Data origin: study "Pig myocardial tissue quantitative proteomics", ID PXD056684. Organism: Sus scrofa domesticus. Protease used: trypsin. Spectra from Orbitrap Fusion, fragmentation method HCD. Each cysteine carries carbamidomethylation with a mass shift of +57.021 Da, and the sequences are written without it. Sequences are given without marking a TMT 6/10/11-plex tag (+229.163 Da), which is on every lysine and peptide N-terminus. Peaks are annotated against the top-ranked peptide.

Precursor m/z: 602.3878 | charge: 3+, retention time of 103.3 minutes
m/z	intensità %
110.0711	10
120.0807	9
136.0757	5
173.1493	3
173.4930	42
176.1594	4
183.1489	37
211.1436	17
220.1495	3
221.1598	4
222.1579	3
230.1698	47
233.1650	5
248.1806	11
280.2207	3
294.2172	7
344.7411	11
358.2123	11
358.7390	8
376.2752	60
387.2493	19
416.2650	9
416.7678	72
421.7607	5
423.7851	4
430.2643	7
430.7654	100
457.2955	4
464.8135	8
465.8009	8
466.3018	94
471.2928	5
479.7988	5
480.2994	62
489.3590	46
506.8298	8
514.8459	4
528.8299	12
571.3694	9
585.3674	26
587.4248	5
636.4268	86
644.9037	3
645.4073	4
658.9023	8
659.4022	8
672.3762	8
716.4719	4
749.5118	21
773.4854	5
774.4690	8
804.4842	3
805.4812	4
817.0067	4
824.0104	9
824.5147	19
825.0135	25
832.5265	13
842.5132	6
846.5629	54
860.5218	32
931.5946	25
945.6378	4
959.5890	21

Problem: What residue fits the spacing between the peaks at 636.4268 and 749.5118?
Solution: It works out to 113.0850, which fits leucine or isoleucine (L/I) (residue mass 113.0841).

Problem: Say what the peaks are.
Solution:
m/z 376.28: y1
m/z 489.36: y2
m/z 636.43: y3
m/z 749.51: y4
m/z 846.56: y5
m/z 423.79: y5++
m/z 945.64: y6
m/z 587.42: b1
m/z 294.22: b1++
m/z 716.47: b2
m/z 358.74: b2++
m/z 773.49: b3
m/z 387.25: b3++
m/z 860.52: b4
m/z 430.77: b4++
m/z 959.59: b5
m/z 480.30: b5++
m/z 528.83: b6++
m/z 585.37: b7++
m/z 658.90: b8++
m/z 842.51: b4-H2O
m/z 421.76: b4-H2O++
m/z 471.29: b5-H2O++
m/z 832.53: a4
m/z 931.59: a5
m/z 183.15: internal PI-CO
m/z 211.14: internal PI
m/z 358.21: internal PIF
m/z 120.08: Imm-F
m/z 230.17: intact tag
m/z 659.40: b8++ 13C

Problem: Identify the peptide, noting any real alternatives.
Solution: KEGSVPIFIK
Confidence: very high

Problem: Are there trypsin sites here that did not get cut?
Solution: The peptide has 1, after K1.

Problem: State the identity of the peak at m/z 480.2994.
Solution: The ion at m/z 480.2994 is b5++, corresponding to the first 5 residues (KEGSV), charge 2+.

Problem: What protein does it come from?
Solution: Titin (A0A8D0P1X1), residues 3571 to 3580; number of other genes with the same peptide: 17.

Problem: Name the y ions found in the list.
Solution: y1, y2, y3, y4, y5 and y6.